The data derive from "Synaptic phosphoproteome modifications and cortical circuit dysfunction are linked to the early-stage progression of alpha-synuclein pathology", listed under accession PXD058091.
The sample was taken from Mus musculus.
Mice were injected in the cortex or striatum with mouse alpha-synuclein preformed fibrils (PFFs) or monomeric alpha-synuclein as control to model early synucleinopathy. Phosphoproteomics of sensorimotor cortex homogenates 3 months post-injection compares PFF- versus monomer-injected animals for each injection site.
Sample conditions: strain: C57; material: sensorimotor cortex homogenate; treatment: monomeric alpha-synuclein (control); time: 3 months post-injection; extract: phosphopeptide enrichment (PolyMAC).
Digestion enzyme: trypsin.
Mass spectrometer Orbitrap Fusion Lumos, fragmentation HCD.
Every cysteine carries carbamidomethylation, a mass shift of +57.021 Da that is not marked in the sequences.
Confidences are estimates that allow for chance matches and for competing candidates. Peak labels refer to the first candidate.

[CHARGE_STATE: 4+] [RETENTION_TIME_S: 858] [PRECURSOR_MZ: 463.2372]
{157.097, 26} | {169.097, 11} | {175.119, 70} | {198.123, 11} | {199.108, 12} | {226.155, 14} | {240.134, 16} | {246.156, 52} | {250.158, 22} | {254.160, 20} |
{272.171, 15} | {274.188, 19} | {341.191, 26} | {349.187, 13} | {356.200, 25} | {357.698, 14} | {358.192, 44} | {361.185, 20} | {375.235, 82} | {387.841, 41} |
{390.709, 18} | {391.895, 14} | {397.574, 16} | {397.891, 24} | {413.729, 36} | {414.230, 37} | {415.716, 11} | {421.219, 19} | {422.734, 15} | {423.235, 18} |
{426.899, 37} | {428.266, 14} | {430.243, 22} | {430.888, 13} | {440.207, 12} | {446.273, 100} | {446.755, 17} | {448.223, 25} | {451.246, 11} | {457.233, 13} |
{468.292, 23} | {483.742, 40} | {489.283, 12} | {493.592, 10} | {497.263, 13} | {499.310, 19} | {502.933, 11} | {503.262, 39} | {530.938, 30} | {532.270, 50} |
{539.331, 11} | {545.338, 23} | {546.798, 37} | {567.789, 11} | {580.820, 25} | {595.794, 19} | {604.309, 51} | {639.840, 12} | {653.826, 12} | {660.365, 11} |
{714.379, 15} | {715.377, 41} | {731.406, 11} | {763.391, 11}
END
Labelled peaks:
175.12	y1
254.16	b2
274.19	y2
341.19	b3
357.70	y7-NH3 2+
375.24	y3
421.22	b4-NH3
428.27	y4-H2O
446.27	y4
446.76	b8-H3PO4 2+
545.34	y5
546.80	b10-H3PO4 2+
595.79	b10 2+
604.31	b11-H3PO4 2+
660.37	y6
714.38	y7-NH3
731.41	y7
Best candidate: RPSPKES(ph)KEADVATVR
Confidence in the match: fair
Close rivals: RPS(ph)PKESKEADVATVR (speculative)
The doubt is over which residue is modified.
Protein match: Secretogranin-1 (Chgb, P16014) | Species: Mus musculus | Precursor neutral mass: 1848.920 Da